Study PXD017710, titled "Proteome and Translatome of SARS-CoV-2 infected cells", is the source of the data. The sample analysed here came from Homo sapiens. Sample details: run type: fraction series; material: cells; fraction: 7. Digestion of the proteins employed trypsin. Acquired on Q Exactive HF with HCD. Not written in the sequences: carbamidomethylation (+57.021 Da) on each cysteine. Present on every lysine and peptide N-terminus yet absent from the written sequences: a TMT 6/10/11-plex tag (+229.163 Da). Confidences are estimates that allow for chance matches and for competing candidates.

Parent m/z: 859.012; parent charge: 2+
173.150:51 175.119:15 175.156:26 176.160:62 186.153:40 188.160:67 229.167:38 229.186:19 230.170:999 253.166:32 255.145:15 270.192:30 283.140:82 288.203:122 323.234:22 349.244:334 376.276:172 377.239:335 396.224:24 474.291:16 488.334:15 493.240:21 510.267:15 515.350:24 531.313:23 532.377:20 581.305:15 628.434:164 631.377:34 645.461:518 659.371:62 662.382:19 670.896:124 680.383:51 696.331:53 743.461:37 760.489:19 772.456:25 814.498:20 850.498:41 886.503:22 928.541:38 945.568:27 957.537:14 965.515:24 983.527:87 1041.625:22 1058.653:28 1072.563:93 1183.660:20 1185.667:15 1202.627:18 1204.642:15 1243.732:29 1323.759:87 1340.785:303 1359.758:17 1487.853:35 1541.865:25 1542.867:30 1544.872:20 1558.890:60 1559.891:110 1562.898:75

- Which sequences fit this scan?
  FPGQLNADLRK (almost certain)

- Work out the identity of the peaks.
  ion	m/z
cleaved tag	230.17
internal LR	270.19
internal PGQ	283.14
a1	349.24
y1	376.28
b1	377.24
internal PGQL	396.22
b2	474.29
internal PGQLN	510.27
y2-NH3	515.35
b3	531.31
y2	532.38
internal PGQLNA	581.31
y3-NH3	628.43
a4	631.38
y3	645.46
b4	659.37
y10++	670.90
y4-NH3	743.46
y4	760.49
b5	772.46
y5-NH3	814.50
p-NH3++	850.50
b6	886.50
y6-NH3	928.54
y6	945.57
b7	957.54
y7-NH3	1041.63
y7	1058.65
b8	1072.56
y9	1243.73
y10	1340.79

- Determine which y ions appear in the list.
  y1, y2, y3, y4, y6, y7, y9 and y10.

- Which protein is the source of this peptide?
  Tubulin beta-3 chain (TUBB3, Q13509), residues 242 to 252; it is shared, with other genes numbering 9.

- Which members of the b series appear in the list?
  b1, b2, b3, b4, b5, b6, b7 and b8.

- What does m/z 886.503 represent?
  m/z 886.503, ion b6, the first 6 residues (FPGQLN), charge 1+.